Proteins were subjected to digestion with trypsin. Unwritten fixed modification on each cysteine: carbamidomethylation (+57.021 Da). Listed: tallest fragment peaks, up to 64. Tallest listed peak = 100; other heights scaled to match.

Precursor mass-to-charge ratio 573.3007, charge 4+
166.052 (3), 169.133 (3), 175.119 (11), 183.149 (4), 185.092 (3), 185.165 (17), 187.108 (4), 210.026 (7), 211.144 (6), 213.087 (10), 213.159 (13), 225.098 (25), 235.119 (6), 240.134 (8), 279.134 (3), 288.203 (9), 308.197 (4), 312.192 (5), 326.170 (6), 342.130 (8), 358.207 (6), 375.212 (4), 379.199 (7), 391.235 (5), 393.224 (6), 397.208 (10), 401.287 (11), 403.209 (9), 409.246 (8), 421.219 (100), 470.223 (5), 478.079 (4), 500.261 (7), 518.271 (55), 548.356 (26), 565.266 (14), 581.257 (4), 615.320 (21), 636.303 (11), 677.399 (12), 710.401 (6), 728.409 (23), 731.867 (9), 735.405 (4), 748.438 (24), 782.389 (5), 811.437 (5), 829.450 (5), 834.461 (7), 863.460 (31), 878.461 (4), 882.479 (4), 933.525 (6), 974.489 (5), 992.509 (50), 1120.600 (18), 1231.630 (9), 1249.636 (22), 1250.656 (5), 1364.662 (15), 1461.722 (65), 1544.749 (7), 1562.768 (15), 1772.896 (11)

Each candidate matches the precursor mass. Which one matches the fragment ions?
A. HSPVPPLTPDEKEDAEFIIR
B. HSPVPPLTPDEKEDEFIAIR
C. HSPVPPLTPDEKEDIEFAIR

Answer: A

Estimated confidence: very strong
Annotated peaks:
y1: 175.119
int. PL-CO: 183.149
int. SP: 185.092
int. PL: 211.144
int. PD: 213.087
b2: 225.098
y2: 288.203
int. PPL: 308.197
int. PLT: 312.192
int. PDE: 342.130
int. PVPP: 391.235
a4: 393.224
y3: 401.287
b4-H2O: 403.209
int. PPLT: 409.246
b4: 421.219
int. PDEK: 470.223
b5-H2O: 500.261
b5: 518.271
y4: 548.356
b6: 615.320
y5: 677.399
b7-H2O: 710.401
b7: 728.409
y6: 748.438
b8-H2O: 811.437
b8: 829.450
y7: 863.460
y8-H2O: 974.489
y8: 992.509
y9: 1120.600
y10-H2O: 1231.630
y10: 1249.636
y11: 1364.662
y12: 1461.722
y13-H2O: 1544.749
y13: 1562.768
y15: 1772.896